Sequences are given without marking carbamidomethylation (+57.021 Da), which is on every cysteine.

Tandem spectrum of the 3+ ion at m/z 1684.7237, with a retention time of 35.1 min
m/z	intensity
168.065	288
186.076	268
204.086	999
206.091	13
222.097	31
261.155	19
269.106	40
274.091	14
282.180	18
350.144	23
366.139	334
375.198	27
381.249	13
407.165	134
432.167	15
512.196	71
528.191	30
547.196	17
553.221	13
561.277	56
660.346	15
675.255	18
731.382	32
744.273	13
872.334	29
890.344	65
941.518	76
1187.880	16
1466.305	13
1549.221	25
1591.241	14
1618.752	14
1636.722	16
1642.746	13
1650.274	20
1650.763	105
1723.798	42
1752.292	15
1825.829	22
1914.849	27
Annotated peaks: no assignments
Peptide: none found

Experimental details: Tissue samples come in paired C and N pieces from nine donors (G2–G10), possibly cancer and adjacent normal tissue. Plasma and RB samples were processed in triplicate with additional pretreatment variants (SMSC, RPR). The peptides result from digestion with trypsin. Fragmentation type: HCD.